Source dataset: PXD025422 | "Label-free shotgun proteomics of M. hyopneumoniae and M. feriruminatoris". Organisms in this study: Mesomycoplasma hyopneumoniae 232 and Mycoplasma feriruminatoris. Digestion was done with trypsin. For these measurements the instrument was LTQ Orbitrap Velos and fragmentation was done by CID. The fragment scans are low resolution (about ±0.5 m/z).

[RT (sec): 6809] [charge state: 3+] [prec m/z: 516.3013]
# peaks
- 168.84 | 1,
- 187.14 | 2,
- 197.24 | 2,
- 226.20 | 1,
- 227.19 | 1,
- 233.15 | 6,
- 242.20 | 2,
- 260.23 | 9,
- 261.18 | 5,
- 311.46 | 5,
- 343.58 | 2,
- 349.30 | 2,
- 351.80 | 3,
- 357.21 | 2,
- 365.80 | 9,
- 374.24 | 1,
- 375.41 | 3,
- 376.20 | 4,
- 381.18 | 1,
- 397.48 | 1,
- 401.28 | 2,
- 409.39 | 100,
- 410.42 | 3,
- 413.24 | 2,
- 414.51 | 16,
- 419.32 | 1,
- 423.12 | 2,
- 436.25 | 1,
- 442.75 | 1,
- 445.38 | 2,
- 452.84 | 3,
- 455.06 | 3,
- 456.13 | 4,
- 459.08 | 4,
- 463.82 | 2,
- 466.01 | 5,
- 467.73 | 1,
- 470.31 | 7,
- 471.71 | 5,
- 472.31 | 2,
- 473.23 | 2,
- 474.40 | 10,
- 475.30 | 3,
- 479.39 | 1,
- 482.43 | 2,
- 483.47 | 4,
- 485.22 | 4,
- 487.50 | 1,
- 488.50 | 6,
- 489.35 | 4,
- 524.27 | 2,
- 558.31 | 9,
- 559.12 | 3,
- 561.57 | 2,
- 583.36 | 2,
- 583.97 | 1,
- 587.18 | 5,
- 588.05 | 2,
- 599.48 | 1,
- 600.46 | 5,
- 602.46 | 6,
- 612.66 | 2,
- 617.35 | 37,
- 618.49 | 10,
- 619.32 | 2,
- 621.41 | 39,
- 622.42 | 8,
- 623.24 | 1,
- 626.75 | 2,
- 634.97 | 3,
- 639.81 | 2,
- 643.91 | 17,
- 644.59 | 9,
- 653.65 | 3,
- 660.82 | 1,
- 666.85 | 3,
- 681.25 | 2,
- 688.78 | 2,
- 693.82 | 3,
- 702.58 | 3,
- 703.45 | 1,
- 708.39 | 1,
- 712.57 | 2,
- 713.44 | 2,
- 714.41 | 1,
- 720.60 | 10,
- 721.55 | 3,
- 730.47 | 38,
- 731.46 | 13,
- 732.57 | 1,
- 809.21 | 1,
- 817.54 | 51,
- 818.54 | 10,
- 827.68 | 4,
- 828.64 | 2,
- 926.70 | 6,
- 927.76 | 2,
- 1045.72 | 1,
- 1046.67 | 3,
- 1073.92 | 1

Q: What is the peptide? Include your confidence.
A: FIIQDLPVFVDLK, probability 0.99

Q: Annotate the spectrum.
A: a2 (233.15) | y2 (260.23) | b6 2+ (365.80) | y3 (375.41) | y7 2+ (409.39) | b7 2+ (414.51) | y8 2+ (466.01) | y4 or a4 (474.40) | b5 (617.35) | b5 iso1 (618.49) | y5 (621.41) | y5 iso1 (622.42) | y11 2+ (643.91) | b11 2+ (644.59) | b6-NH3 (713.44) | b6-NH3 iso1 (714.41) | y6 (720.60) | y6 iso1 (721.55) | b6 (730.47) | b6 iso1 (731.46) | y7 (817.54) | y7 iso1 (818.54) | b8 (926.70) | b8 iso1 (927.76)

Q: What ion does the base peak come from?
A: The ion observed at m/z 409.39 is y7 2+. It represents the last 7 residues (PVFVDLK), charge 2+.

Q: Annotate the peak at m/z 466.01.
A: m/z 466.01 is identified as y8 2+, representing the last 8 residues (LPVFVDLK), charge 2+.

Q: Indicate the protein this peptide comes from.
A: Protein p102 (P102, Q601M0, Mesomycoplasma hyopneumoniae), residues 408 to 420; it is shared, with other genes numbering 1.